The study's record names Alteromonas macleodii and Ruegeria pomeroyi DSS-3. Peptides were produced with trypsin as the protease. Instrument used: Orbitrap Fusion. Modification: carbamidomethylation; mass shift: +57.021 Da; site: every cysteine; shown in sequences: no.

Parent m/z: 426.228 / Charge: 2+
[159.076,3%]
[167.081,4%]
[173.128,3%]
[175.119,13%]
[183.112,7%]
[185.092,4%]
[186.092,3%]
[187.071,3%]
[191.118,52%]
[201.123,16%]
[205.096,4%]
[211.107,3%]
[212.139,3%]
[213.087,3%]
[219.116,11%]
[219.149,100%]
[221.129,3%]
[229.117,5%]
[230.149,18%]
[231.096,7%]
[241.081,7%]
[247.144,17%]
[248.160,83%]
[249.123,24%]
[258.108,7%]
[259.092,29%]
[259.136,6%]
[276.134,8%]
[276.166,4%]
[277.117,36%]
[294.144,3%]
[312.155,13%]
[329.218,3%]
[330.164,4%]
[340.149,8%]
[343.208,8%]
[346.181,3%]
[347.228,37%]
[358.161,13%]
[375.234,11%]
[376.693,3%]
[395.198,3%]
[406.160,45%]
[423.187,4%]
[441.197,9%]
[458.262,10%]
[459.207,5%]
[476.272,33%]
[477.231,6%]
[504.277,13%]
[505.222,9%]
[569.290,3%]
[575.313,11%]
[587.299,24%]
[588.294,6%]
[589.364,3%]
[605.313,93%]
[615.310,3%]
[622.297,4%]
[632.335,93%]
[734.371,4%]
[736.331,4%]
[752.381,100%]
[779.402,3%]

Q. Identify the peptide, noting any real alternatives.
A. VFEEVTK (0.99)

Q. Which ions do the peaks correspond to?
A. 173.13 VT-CO internal, 183.11 VT-H2O internal, 201.12 VT internal, 211.11 EV-H2O internal, 219.15 a2, 229.12 EV internal, 230.15 y2-H2O, 231.10 EE-CO internal, 241.08 EE-H2O internal, 247.14 b2, 248.16 y2, 249.12 FE-CO internal, 259.09 EE internal, 277.12 FE internal, 312.16 EVT-H2O internal, 329.22 y3-H2O, 330.16 EVT internal, 340.15 EEV-H2O internal, 347.23 y3, 358.16 EEV internal, 376.69 y6(2+), 406.16 FEE internal, 458.26 y4-H2O, 459.21 EEVT internal, 476.27 y4, 587.30 y5-H2O, 605.31 y5, 734.37 y6-H2O, 752.38 y6

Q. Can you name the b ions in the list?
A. b2.